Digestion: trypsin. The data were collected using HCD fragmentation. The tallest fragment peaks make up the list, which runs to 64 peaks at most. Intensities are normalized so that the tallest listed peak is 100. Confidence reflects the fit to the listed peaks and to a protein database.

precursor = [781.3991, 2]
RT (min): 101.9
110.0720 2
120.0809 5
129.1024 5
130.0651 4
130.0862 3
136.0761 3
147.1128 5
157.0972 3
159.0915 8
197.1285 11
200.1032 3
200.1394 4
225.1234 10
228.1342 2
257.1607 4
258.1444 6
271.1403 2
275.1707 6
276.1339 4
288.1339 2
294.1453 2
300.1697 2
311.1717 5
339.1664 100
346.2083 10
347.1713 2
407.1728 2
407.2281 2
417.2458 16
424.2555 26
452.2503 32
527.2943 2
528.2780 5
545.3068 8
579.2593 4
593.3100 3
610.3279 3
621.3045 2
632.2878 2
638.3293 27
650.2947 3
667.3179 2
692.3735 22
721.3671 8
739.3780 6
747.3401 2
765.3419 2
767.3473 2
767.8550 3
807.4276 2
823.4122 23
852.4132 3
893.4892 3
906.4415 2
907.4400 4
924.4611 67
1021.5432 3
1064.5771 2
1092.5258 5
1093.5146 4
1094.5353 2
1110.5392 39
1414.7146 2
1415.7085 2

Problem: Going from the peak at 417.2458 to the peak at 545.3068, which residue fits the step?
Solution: Between the peaks lies a gap of 128.0610, matching glutamine (Q), for which the residue mass is 128.0586.

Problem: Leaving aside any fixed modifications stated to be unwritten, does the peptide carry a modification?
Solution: Yes, it has cyclisation to pyroglutamate on the N-terminus.

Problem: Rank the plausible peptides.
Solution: (pyro)-QINLWTMFQAAQK (near certain, 99%)

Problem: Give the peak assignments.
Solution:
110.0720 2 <?>
120.0809 5 <Imm-F>
129.1024 5 <y1-H2O>
130.0651 4 <?>
130.0862 3 <y1-NH3>
136.0761 3 <?>
147.1128 5 <y1>
157.0972 3 <?>
159.0915 8 <Imm-W>
197.1285 11 <a2>
200.1032 3 <internal QA>
200.1394 4 <internal IN-CO>
225.1234 10 <b2>
228.1342 2 <internal IN>
257.1607 4 <y2-H2O>
258.1444 6 <y2-NH3>
271.1403 2 <internal QAA>
275.1707 6 <y2>
276.1339 4 <internal FQ>
288.1339 2 <internal WT>
294.1453 2 <?>
300.1697 2 <internal LW>
311.1717 5 <a3>
339.1664 100 <b3>
346.2083 10 <y3>
347.1713 2 <internal FQA>
407.1728 2 <internal MFQ>
407.2281 2 <?>
417.2458 16 <y4>
424.2555 26 <a4>
452.2503 32 <b4>
527.2943 2 <internal INLW>
528.2780 5 <y5-NH3>
545.3068 8 <y5>
579.2593 4 <?>
593.3100 3 <?>
610.3279 3 <?>
621.3045 2 <b5-NH3>
632.2878 2 <?>
638.3293 27 <b5>
650.2947 3 <?>
667.3179 2 <?>
692.3735 22 <y6>
721.3671 8 <b6-H2O>
739.3780 6 <b6>
747.3401 2 <?>
765.3419 2 <?>
767.3473 2 <?>
767.8550 3 <?>
807.4276 2 <?>
823.4122 23 <y7>
852.4132 3 <b7-H2O>
893.4892 3 <?>
906.4415 2 <y8-H2O>
907.4400 4 <y8-NH3>
924.4611 67 <y8>
1021.5432 3 <?>
1064.5771 2 <?>
1092.5258 5 <y9-H2O>
1093.5146 4 <y9-NH3>
1094.5353 2 <?>
1110.5392 39 <y9>
1414.7146 2 <?>
1415.7085 2 <?>

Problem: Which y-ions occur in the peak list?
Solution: y1, y2, y3, y4, y5, y6, y7, y8 and y9.

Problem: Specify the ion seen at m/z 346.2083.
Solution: That's y3 at m/z 346.2083, in other words the last 3 residues (AQK), charge 1+.

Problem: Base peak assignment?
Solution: The annotation at m/z 339.1664 is b3, which stands for the first 3 residues (QIN), charge 1+.